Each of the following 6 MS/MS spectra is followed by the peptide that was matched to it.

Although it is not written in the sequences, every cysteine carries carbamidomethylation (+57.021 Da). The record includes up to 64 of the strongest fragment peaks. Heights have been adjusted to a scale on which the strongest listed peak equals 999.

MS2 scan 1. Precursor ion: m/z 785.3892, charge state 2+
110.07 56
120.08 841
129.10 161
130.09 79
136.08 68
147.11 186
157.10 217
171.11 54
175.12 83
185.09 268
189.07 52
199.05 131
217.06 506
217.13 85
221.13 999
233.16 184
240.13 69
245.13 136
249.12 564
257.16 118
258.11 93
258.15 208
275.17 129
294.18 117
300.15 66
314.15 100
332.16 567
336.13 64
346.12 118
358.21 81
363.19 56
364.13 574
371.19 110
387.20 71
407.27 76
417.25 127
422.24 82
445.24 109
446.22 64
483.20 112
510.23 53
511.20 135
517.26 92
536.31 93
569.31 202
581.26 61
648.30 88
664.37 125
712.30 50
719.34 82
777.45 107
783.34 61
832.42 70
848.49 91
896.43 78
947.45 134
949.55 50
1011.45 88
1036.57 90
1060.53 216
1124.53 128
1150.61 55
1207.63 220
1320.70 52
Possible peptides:
#1 SPFIIDLAMAM(+15.99)SEK isolated at M+1 [0.98]
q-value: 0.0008
Peak identities: {"147.11": "y1", "363.19": "y3", "510.23": "y4", "581.26": "y5", "712.30": "y6", "783.34": "y7", "896.43": "y8", "1011.45": "y9", "1124.53": "y10", "185.09": "b2", "332.16": "b3", "445.24": "b4", "129.10": "y1-H2O", "130.09": "y1-NH3", "258.15": "y2-H2O", "446.22": "y4-CH4SO", "517.26": "y5-CH4SO", "648.30": "y6-CH4SO", "719.34": "y7-CH4SO", "832.42": "y8-CH4SO", "947.45": "y9-CH4SO", "1060.53": "y10-CH4SO", "314.15": "b3-H2O", "157.10": "a2", "417.25": "a4", "300.15": "internal DLA", "358.21": "internal PFI", "387.20": "internal LAMA", "120.08": "immonium F"}

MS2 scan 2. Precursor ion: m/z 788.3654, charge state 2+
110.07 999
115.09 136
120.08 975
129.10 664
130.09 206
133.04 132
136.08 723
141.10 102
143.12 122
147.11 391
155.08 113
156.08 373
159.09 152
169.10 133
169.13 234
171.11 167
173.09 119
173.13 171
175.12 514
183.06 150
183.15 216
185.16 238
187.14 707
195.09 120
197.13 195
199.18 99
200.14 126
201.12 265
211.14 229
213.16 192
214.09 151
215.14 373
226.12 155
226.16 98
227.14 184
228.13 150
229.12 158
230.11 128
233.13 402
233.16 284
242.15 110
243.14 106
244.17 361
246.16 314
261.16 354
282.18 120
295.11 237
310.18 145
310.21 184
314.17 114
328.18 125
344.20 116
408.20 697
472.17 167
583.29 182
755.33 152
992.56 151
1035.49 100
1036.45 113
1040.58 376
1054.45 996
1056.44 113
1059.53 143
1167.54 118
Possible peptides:
#1 IFM(+15.99)IPSDGDCLYK isolated at M+1 [0.99]
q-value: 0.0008
Peak identities: {"147.11": "y1", "310.18": "y2", "583.29": "y4", "755.33": "y6", "1054.45": "y9", "1167.54": "y10", "261.16": "b2", "408.20": "b3", "129.10": "y1-H2O", "130.09": "y1-NH3", "344.20": "b3-CH4SO", "233.16": "a2", "472.17": "internal PSDGD", "120.08": "immonium F", "133.04": "immonium C(cam)", "136.08": "immonium Y"}

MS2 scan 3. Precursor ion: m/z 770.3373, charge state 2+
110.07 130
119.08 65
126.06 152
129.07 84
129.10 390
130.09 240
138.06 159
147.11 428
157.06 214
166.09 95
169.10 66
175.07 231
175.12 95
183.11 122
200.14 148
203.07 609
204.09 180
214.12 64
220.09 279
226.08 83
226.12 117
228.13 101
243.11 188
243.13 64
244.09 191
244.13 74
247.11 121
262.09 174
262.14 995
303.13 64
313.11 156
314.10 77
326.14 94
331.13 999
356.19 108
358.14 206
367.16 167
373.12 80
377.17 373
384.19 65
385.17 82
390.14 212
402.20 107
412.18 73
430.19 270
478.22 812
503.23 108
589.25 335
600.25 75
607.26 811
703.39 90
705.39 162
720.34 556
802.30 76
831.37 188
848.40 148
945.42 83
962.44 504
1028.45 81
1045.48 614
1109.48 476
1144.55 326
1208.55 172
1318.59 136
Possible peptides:
#1 SDQVM(+15.99)NQIETDDK isolated at M+1 [0.99]
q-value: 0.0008
Peak identities: {"147.11": "y1", "262.14": "y2", "377.17": "y3", "478.22": "y4", "607.26": "y5", "720.34": "y6", "848.40": "y7", "962.44": "y8", "1109.48": "y9", "1208.55": "y10", "203.07": "b2", "331.13": "b3", "430.19": "b4", "129.10": "y1-H2O", "130.09": "y1-NH3", "244.13": "y2-H2O", "589.25": "y5-H2O", "831.37": "y7-NH3", "945.42": "y8-NH3", "1045.48": "y9-CH4SO", "1144.55": "y10-CH4SO", "1318.59": "y11-H2O", "313.11": "b3-H2O", "314.10": "b3-NH3", "412.18": "b4-H2O", "802.30": "b7-NH3", "175.07": "a2", "303.13": "a3", "402.20": "a4", "200.14": "internal QV-CO", "228.13": "internal QV", "243.11": "internal NQ", "243.13": "internal IE", "244.09": "internal DQ", "247.11": "internal VM(+15.99)", "262.09": "internal M(+15.99)N", "356.19": "internal NQI", "390.14": "internal M(+15.99)NQ", "503.23": "internal M(+15.99)NQI"}

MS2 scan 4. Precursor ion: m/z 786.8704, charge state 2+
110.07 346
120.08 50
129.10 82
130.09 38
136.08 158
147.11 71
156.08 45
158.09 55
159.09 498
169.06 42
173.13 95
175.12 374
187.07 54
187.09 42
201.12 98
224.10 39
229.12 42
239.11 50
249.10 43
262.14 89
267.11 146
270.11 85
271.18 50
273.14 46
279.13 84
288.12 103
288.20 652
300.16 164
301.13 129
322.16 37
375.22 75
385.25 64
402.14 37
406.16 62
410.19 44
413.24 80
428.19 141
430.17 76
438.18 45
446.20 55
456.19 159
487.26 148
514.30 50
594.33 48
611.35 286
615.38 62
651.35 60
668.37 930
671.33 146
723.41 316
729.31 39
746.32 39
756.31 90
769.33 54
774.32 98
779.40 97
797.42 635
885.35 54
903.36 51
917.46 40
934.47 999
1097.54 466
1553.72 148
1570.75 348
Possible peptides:
#1 EGTWYHEGPPELR isolated at M+2 [0.99]
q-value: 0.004
Peak identities: {"175.12": "y1", "288.20": "y2", "514.30": "y4", "611.35": "y5", "668.37": "y6", "797.42": "y7", "934.47": "y8", "1097.54": "y9", "187.07": "b2", "288.12": "b3", "774.32": "b6", "903.36": "b7", "158.09": "y1-NH3", "271.18": "y2-NH3", "594.33": "y5-NH3", "651.35": "y6-NH3", "779.40": "y7-H2O", "169.06": "b2-H2O", "270.11": "b3-H2O", "456.19": "b4-H2O", "756.31": "b6-H2O", "885.35": "b7-H2O", "746.32": "a6", "239.11": "internal HE-CO", "249.10": "internal HE-H2O", "267.11": "internal HE", "273.14": "internal YH-CO", "301.13": "internal YH", "430.17": "internal YHE", "110.07": "immonium H", "136.08": "immonium Y", "159.09": "immonium W"}

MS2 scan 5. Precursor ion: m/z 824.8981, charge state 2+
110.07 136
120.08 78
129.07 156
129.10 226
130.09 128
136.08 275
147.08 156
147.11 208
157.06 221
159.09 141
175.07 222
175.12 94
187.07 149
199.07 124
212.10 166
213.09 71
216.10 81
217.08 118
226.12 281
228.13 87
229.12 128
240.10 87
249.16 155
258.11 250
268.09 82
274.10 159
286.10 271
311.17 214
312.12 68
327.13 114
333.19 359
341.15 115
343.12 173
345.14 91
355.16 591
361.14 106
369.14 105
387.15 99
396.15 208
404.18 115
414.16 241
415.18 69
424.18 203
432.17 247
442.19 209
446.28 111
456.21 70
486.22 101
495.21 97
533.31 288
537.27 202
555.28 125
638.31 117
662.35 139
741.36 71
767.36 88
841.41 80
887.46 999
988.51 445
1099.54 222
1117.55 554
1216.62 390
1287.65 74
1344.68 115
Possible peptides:
#1 SSEGAVETPQESIWK isolated at M+1 [0.99]
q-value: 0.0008
Peak identities: {"147.11": "y1", "333.19": "y2", "446.28": "y3", "533.31": "y4", "662.35": "y5", "887.46": "y7", "988.51": "y8", "1117.55": "y9", "1216.62": "y10", "1287.65": "y11", "1344.68": "y12", "175.07": "b2", "361.14": "b4", "432.17": "b5", "129.10": "y1-H2O", "130.09": "y1-NH3", "1099.54": "y9-H2O", "157.06": "b2-H2O", "286.10": "b3-H2O", "343.12": "b4-H2O", "414.16": "b5-H2O", "147.08": "a2", "404.18": "a5", "129.07": "internal GA", "187.07": "internal EG", "199.07": "internal SE-H2O", "217.08": "internal SE", "226.12": "internal PQ", "228.13": "internal GAV", "229.12": "internal VE", "240.10": "internal QE-H2O", "258.11": "internal QE", "274.10": "internal SEG", "327.13": "internal QES-H2O", "345.14": "internal QES", "355.16": "internal PQE", "442.19": "internal PQES", "456.21": "internal ETPQ", "555.28": "internal PQESI", "741.36": "internal PQESIW", "159.09": "immonium W"}

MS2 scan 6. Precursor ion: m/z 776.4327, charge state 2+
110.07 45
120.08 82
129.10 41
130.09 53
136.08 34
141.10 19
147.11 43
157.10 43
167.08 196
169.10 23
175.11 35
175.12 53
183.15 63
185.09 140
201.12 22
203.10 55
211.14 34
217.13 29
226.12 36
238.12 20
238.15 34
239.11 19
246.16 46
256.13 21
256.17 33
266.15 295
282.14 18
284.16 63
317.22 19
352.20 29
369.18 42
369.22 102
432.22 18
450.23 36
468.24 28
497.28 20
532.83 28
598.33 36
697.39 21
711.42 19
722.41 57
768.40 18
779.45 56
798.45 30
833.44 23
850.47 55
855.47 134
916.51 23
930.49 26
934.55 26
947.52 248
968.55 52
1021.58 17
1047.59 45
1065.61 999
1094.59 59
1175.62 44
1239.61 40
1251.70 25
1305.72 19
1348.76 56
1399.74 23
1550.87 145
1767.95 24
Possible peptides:
#1 TTPSVPLGSLTQPPR isolated at M+1 [0.99]
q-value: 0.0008
Peak identities: {"175.12": "y1", "369.22": "y3", "497.28": "y4", "598.33": "y5", "711.42": "y6", "798.45": "y7", "855.47": "y8", "968.55": "y9", "1065.61": "y10", "1251.70": "y12", "1348.76": "y13", "203.10": "b2", "352.20": "y3-NH3", "1047.59": "y10-H2O", "185.09": "b2-H2O", "282.14": "b3-H2O", "369.18": "b4-H2O", "468.24": "b5-H2O", "175.11": "a2", "183.15": "internal PL-CO", "201.12": "internal SL", "211.14": "internal PL", "226.12": "internal QP", "266.15": "internal PSV-H2O", "284.16": "internal PSV"}

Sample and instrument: Species in the dataset: Spodoptera frugiperda and Trichoplusia ni. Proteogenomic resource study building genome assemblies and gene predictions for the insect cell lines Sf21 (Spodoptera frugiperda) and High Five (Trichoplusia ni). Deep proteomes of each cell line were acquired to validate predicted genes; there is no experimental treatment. Enzyme used for proteolysis: trypsin. Fragment peaks have been charge-reduced to 1+ wherever their charge could be determined.